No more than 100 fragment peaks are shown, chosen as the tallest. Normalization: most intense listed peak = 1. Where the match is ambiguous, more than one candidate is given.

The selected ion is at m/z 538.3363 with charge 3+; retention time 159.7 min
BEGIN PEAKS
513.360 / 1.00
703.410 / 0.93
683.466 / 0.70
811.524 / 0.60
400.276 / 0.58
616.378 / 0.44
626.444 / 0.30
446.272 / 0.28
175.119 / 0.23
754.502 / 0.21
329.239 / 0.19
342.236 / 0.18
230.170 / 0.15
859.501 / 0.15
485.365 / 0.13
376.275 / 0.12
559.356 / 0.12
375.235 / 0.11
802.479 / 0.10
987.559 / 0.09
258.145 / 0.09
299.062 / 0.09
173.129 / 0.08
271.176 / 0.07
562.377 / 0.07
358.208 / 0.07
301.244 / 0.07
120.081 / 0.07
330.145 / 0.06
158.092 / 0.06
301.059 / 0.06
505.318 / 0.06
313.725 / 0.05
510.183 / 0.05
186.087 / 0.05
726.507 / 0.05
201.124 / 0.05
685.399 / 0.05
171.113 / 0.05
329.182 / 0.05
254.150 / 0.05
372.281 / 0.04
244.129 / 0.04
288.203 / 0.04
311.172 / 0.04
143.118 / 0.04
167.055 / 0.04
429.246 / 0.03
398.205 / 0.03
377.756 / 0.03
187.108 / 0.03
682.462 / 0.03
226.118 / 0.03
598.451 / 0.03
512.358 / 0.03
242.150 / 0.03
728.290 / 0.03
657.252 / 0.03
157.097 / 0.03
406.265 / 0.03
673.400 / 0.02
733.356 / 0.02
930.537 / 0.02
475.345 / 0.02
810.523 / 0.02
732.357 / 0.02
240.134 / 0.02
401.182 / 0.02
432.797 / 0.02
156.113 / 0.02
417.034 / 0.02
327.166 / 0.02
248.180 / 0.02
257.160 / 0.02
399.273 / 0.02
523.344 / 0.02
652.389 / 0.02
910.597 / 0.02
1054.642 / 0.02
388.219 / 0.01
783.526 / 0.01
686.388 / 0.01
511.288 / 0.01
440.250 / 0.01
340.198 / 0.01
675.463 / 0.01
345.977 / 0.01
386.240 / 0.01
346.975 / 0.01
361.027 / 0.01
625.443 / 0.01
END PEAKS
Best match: [TMT6plex]-VAIIGAGVSGLASIR
Confidence: 99%
PTMs: a TMT 6/10/11-plex tag on the N-terminus
Monoisotopic mass: 1611.9875 Da
Error: -0.3 ppm
Backbone bonds with an ion: 14 of 14
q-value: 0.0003
Measured neutral mass: 1611.987 Da
Order not fixed by the main ion series: none
Peak identities:
internal IG-28	143.12
internal GV	157.10
y1-17	158.09
internal IG	171.11
internal SI-28	173.13
y1	175.12
internal GAG	186.09
internal VS	187.11
internal SI	201.12
internal GVS-18	226.12
tag ion	230.17
internal SGL-18	240.13
internal IGA	242.15
internal GVS	244.13
internal SGL	258.15
y2-17	271.18
y2	288.20
a1	301.24
internal SGLA	329.18
b1	329.24
y3-17	358.21
a2	372.28
y3	375.24
b2	400.28
y4-17	429.25
y4	446.27
a3	485.37
b3	513.36
y5	559.36
a4	598.45
y6	616.38
b4	626.44
b5	683.47
y7-18	685.40
y7-17	686.39
y7	703.41
a6	726.51
b6	754.50
a7	783.53
y8	802.48
b7	811.52
y9	859.50
b8	910.60
y10	930.54
y11	987.56
b10	1054.64

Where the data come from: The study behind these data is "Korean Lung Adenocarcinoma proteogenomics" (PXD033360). Species of origin: Homo sapiens. Conditions of this sample: material: lung tissue; clinical group: never-smoker lung adenocarcinoma without EGFR or ALK alteration; extract: tryptic peptides, high-pH reversed-phase fraction, global proteome; fraction: 6. Proteolytic enzyme: trypsin. The measurements used Q Exactive as the mass spectrometer and HCD for fragmentation.